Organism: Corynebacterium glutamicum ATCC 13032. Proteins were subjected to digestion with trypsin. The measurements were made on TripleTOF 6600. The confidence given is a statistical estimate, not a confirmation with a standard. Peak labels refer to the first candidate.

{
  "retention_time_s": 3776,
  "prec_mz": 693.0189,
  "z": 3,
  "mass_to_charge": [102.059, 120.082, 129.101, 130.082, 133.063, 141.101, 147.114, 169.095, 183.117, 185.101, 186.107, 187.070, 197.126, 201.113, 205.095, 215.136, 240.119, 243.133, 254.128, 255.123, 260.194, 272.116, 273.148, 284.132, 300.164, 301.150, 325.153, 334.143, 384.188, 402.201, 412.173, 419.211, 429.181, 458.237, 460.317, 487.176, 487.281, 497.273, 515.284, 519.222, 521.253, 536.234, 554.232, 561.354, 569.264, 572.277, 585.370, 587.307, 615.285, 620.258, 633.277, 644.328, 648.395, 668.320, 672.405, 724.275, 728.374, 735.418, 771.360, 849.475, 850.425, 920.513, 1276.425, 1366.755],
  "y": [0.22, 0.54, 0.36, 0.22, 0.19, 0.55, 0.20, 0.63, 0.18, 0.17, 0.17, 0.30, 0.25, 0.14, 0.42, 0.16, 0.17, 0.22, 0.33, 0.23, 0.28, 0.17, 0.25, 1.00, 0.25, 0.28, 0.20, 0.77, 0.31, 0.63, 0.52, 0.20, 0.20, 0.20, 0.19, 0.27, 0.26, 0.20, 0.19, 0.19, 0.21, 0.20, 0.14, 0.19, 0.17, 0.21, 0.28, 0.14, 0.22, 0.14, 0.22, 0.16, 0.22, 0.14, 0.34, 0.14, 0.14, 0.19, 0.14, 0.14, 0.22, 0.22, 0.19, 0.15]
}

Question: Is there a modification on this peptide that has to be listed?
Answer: Nope.

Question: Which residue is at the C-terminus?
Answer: That is lysine (K).

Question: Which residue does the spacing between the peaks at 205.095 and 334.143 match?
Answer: They sit 129.048 apart, and that matches glutamate (E) (residue mass 129.043).

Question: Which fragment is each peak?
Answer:
147.114: y1
260.194: y2
460.317: y4
561.354: y5
648.395: y6
735.418: y7
849.475: y8
920.513: y9
205.095: b2
334.143: b3
633.277: b6
615.285: b6-H2O
728.374: b7-H2O
120.082: Imm-F

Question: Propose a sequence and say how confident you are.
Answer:
1) FGEIEGIPADQANSSTTVIK (99%)

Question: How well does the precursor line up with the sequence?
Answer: That is an error of -1.3 ppm, since the calculated m/z is 693.0198.

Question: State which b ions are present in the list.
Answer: b2, b3 and b6.